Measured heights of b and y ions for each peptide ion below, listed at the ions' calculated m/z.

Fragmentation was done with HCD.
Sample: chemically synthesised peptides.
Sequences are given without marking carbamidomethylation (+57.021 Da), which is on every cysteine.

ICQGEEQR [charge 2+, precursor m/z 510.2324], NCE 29
175.1190		13 [y1]
274.1220		43 [b2]
303.1775		11 [y2]
373.6750		2 [y6++]
402.1806		5 [b3]
432.2201		7 [y3]
453.6903		57 [y7++]
561.2627		5 [y4]
618.2842		57 [y5]
746.3428		100 [y6]
906.3734		35 [y7]

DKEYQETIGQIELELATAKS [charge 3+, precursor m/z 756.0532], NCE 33
106.0499		9 [y1]
187.0895		4 [b3++]
234.1448		46 [y2]
244.1292		21 [b2]
305.1819		31 [y3]
373.1718		17 [b3]
406.2296		55 [y4]
416.7424		4 [y8++]
447.6956		16 [b7++]
477.2667		65 [y5]
504.2376		6 [b8++]
532.7484		11 [b9++]
536.2351		19 [b4]
590.3508		54 [y6]
596.7776		16 [b10++]
653.3197		22 [b11++]
664.2937		22 [b5]
717.8410		9 [b12++]
719.3934		59 [y7]
774.3831		8 [b13++]
793.3363		30 [b6]
832.4775		80 [y8]
838.9043		7 [b14++]
894.3840		57 [b7]
961.5201		100 [y9]
1007.4680		43 [b8]
1064.4895		17 [b9]
1074.6041		36 [y10]
1192.5481		48 [b10]
1259.6842		17 [y12]
1305.6321		5 [b11]

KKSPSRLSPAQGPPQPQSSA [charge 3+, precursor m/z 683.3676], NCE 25
129.1022		2 [b2++]
177.0870		5 [y2]
257.1972		1 [b2]
264.1190		5 [y3]
344.2292		1 [b3]
392.1776		1 [y4]
442.7693		1 [b8++]
489.2303		32 [y5]
526.8142		2 [b10++]
590.8435		6 [b11++]
619.3542		5 [b12++]
667.8806		3 [b13++]
714.3417		1 [y7]
716.4070		3 [b14++]
780.4363		100 [b15++]
811.3945		2 [y8]
828.9626		2 [b16++]
868.4159		1 [y9]
892.9919		17 [b17++]
896.4528		1 [y18++]
936.5079		6 [b18++]

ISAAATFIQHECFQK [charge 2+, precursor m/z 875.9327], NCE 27
147.1128		28 [y1]
201.1234		23 [b2]
272.1605		44 [b3]
343.1976		43 [b4]
414.2347		31 [b5]
422.2398		28 [y3]
582.2704		56 [y4]
618.7952		27 [y9++]
669.3190		40 [y10++]
704.8375		44 [y11++]
711.3130		41 [y5]
740.3561		68 [y12++]
775.4349		20 [b8]
775.8746		92 [y13++]
819.3907		73 [y14++]
848.3719		85 [y6]
976.4305		76 [y7]
1089.5146		90 [y8]
1169.5950		38 [b11]
1236.5830		100 [y9]
1329.6256		24 [b12]
1337.6307		83 [y10]
1408.6678		71 [y11]
1479.7050		30 [y12]